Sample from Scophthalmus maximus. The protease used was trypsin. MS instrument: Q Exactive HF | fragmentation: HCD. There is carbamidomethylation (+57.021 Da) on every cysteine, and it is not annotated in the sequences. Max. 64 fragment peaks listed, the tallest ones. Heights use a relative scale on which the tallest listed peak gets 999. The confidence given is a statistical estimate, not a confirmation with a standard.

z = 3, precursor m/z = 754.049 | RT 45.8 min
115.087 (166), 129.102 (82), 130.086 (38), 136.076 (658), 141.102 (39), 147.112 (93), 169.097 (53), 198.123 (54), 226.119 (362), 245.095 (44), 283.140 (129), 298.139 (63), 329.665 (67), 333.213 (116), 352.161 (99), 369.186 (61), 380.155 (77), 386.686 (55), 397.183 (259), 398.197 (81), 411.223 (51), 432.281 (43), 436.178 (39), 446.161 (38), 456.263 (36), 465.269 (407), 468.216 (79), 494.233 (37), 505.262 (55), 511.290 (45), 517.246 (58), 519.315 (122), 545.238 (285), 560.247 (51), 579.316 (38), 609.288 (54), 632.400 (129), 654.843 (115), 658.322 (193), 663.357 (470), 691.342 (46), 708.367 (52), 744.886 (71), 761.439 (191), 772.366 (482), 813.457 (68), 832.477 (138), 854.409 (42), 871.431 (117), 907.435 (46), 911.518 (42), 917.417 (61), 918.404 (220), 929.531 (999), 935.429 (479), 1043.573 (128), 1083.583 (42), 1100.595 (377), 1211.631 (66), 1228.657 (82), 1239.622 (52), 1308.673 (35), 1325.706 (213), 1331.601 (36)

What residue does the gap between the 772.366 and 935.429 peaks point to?
Here the gap is 163.063, a match for tyrosine (Y) with its residue mass of 163.063.

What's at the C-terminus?
It is lysine (K).

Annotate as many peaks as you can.
129.102 → y1-H2O+
130.086 → y1-NH3+
136.076 → imm Y
141.102 → internal PA-CO
147.112 → y1+
169.097 → internal PA
198.123 → internal PQ-CO
226.119 → internal PQ
245.095 → b2+
283.140 → internal PQG
298.139 → internal PAE
333.213 → y3+
397.183 → internal PQGN
411.223 → internal PAEL
432.281 → y4+
456.263 → y9-H2O++
465.269 → y9++
494.233 → internal PQGNP
511.290 → internal PSNVI
517.246 → a5+
519.315 → y5+
545.238 → b5+
632.400 → y6+
654.843 → y13-NH3++
658.322 → b6+
663.357 → y13++
708.367 → b7-CH4SO+
744.886 → y14++
761.439 → y7+
772.366 → b7+
832.477 → y8+
871.431 → b8-CH4SO+
907.435 → a8+
911.518 → y9-H2O+
917.417 → b8-H2O+
918.404 → b8-NH3+
929.531 → y9+
935.429 → b8+
1043.573 → y10+
1100.595 → y11+
1211.631 → y12-NH3+
1228.657 → y12+
1308.673 → y13-NH3+
1325.706 → y13+
1331.601 → b12+

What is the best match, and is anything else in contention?
M[+15.9949]PSNVINYPQGNPAELSVSVK
Posterior probability: 0.98
Not ruled out: -

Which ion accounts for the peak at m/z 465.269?
m/z 465.269: y9++, the last 9 residues (PAELSVSVK), charge 2+.

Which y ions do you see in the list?
y1, y3, y4, y5, y6, y7, y8, y9, y10, y11, y12, y13 and y14.

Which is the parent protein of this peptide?
Soluble scavenger receptor cysteine-rich domain-containing protein SSC5D (SMAX5B_008157, A0A2U9CTD0), residues 1252 to 1272 (shared; other genes: 2).